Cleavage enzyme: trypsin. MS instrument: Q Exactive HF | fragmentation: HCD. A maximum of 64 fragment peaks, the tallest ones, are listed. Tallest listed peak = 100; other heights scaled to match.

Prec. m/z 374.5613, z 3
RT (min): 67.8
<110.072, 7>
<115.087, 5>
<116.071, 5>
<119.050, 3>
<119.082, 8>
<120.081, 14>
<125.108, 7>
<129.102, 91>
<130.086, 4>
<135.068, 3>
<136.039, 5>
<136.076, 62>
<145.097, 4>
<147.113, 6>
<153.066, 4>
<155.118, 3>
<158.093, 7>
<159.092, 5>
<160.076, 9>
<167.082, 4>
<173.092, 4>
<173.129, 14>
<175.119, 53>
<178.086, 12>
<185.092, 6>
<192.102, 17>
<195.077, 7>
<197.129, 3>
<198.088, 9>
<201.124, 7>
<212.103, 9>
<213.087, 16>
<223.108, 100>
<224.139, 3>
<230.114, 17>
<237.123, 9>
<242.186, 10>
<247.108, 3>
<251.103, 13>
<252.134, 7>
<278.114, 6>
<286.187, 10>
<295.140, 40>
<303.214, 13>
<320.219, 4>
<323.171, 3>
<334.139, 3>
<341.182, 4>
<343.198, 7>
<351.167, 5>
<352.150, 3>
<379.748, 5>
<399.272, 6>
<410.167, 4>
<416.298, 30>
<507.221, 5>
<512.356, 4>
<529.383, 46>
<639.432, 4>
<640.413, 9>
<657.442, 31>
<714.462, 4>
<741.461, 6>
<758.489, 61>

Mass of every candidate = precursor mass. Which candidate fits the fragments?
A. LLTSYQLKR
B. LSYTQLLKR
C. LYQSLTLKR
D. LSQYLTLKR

Best fit: B
Totals of matched b and y ions: 3 for A, 8 for B, 3 for C and 4 for D.

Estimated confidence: confident
Peak assignments: 136.076 = Y immonium, 158.093 = y_1-NH3, 173.129 = a_2, 175.119 = y_1, 201.124 = b_2, 212.103 = internal-TQ-H2O, 223.108 = internal-SY-CO, 230.114 = internal-TQ, 242.186 = internal-LK, 251.103 = internal-SY, 286.187 = y_2-NH3, 303.214 = y_2, 334.139 = internal-SYT-H2O, 343.198 = internal-TQL, 352.150 = internal-SYT, 379.748 = y_6^2, 399.272 = y_3-NH3, 416.298 = y_3, 512.356 = y_4-NH3, 529.383 = y_4, 640.413 = y_5-NH3, 657.442 = y_5, 741.461 = y_6-NH3, 758.489 = y_6